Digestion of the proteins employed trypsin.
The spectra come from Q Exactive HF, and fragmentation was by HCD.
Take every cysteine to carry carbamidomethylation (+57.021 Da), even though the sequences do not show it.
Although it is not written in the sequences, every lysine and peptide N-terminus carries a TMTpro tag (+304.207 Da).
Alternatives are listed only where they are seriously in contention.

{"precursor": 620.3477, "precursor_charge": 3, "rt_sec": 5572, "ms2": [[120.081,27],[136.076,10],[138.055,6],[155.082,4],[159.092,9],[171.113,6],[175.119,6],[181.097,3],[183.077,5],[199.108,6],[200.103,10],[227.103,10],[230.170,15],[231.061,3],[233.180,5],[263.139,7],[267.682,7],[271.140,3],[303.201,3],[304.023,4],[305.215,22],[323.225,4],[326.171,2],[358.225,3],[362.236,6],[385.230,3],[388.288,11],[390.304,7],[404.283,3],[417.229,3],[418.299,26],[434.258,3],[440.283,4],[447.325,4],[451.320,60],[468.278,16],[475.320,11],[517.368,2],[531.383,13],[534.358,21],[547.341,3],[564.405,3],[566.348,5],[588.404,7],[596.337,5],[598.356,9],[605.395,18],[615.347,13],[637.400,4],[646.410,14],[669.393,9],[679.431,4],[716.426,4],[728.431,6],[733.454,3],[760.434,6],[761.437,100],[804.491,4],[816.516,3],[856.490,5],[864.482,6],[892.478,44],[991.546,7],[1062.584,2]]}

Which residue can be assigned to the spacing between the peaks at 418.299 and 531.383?
Gap of 113.084 observed, consistent with residue mass 113.084 for leucine or isoleucine (L/I).

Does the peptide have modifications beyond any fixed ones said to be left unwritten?
Yes, oxidation on M10.

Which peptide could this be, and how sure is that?
1. LIDDMVAQAM[+15.9949]K, probability 99%

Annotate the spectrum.
y1	451.32
y2	598.36
y3	669.39
b1	418.30
b2	531.38
b3	646.41
b4	761.44
b5	892.48
b6	991.55
b7	1062.58
y2-CH4SO	534.36
y3-CH4SO	605.40
y4-CH4SO	733.45
y5-CH4SO	804.49
a1	390.30
a5	864.48
internal VA	171.11
internal AQ	200.10
internal DD	231.06
internal AQA	271.14
cleaved tag	305.22